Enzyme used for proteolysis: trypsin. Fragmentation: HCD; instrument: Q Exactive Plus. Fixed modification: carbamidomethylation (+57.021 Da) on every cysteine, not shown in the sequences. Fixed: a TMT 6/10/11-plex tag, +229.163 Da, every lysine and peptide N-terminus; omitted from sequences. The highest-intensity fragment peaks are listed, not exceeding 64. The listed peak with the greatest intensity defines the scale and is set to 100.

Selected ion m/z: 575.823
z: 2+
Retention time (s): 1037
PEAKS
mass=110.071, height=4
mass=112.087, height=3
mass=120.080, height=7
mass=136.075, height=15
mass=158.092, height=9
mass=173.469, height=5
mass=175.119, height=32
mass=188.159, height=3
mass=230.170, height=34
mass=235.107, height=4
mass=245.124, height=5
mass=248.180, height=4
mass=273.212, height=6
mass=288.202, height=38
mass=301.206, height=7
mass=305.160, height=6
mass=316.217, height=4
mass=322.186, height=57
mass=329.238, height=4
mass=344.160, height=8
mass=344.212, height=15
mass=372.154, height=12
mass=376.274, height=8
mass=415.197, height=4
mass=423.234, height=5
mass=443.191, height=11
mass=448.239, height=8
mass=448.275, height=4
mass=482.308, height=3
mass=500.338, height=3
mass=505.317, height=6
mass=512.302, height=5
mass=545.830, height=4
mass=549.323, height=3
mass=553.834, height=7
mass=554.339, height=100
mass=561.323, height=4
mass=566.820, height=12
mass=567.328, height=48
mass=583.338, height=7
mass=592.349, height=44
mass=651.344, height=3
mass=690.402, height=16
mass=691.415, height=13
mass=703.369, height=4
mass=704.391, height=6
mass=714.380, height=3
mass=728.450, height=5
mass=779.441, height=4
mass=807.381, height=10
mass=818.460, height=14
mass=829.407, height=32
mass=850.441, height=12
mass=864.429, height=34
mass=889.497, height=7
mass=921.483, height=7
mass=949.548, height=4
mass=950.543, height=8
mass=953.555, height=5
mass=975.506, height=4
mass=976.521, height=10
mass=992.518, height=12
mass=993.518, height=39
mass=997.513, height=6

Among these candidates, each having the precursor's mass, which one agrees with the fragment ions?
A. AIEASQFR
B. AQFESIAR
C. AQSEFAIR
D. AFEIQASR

D, sequence AFEIQASR. b and y ions with a match: 5 for A, 4 for B, 5 for C and 9 for D.

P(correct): 0.99
Interpreted peaks: y1 +R (175.119); y6 (703.369); y7 +F (850.441); b1 +A (301.206); b2 +F (448.275); b4 +EI (690.402); b5 +Q (818.460); b6 +A (889.497); b7 +S (976.521); y1-NH3 (158.092); y2-NH3 (245.124); a1 (273.212); a3 (549.323); precursor-H2O^2 (566.820); Imm-R-NH3 (112.087); Imm-F (120.080); tag ion (230.170)
Probably co-isolated: NPAAMDFR/2 at m/z 575.80, with y2 (322.186); b3 (512.302); b4 (583.338); b5 (714.380); y7 (807.381); b6 (829.407)